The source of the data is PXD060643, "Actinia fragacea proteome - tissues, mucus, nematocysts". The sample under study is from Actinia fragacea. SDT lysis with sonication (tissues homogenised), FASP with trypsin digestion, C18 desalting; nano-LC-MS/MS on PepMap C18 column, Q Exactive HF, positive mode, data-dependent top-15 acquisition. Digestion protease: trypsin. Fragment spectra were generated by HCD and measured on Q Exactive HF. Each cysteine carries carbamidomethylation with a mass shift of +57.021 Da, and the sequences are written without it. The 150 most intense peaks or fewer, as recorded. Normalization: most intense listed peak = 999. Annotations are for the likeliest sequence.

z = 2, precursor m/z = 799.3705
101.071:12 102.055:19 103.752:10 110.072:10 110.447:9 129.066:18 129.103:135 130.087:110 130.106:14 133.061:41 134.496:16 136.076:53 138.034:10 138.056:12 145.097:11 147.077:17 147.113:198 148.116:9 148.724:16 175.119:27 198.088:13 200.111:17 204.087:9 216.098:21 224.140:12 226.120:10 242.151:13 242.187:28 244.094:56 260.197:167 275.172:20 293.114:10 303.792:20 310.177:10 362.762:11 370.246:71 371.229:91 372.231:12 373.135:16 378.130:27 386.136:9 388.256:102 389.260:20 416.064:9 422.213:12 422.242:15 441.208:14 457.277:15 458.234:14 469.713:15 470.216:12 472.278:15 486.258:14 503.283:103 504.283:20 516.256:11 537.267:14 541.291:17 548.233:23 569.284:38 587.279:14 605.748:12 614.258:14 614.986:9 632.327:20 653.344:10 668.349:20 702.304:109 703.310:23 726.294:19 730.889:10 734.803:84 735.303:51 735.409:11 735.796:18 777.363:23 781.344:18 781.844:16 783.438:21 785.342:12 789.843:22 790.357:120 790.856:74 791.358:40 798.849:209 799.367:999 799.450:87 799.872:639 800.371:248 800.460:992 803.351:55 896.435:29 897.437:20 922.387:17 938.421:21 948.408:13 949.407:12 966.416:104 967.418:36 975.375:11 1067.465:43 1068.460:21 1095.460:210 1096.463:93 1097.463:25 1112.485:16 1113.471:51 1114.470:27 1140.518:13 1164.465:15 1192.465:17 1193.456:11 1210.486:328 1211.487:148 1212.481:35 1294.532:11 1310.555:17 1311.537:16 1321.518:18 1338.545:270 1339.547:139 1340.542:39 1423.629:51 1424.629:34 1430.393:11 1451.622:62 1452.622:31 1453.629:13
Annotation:
y1 +K 147.113
y2 +I 260.197
y3 +Q 388.256
y4 +N[+0.9840] 503.283
y5 +E 632.327
y7 +TY 896.435
b4 458.234
b5 +E 587.279
b6 +D 702.304
b7 +T 803.351
b8 +Y 966.416
b9 +E 1095.460
b9^2+ 548.233
b10 +N[+0.9840] 1210.486
b10^2+ 605.748
b11 +Q 1338.545
b12 +I 1451.622
y1-H2O 129.103
y1-NH3 130.087
y2-H2O 242.187
y3-H2O 370.246
y3-NH3 371.229
y4-NH3 486.258
b4-NH3 441.208
b7-H2O 785.342
b8-H2O 948.408
b10-H2O 1192.465
b11-NH3 1321.518
a2 145.097
a8 938.421
a9 1067.465
a11 1310.555
a12 1423.629
precursor^2+ 799.367
N[+0.9840]Q-CO internal 216.098
QI internal 242.151
N[+0.9840]Q internal 244.094
YE internal 293.114
EN[+0.9840]Q internal 373.135
imm Q 101.071
imm E 102.055
imm Y 136.076
y1-H2O M+1 130.106
y1 M+1 148.116
y3-NH3 M+1 372.231
y3 M+1 389.260
y4 M+1 504.283
b6 M+1 703.310
precursor^2+ M+1 799.872
precursor^2+ M+2 800.371
y7 M+1 897.437
b8-H2O M+1 949.407
b8 M+1 967.418
a9 M+1 1068.460
b9 M+1 1096.463
b9 M+2 1097.463
b10 M+1 1211.487
b10 M+2 1212.481
b11 M+1 1339.547
b11 M+2 1340.542
a12 M+1 1424.629
b12 M+1 1452.622
b12 M+2 1453.629
Candidates:
* ATEREDTYEN[+0.9840]QIK (99%)
Formula: C66H104N18O28
Calculated mass: 1596.7267 Da
Precursor error: -0.2 ppm
Intensity explained: 67%
Cleavages seen: 9 of 12
Protein: Tropomyosin-like (LOC116303629, A0A6P8IPS3)
Precursor neutral mass: 1596.726 Da
Order not shown by the fragments: A1-R4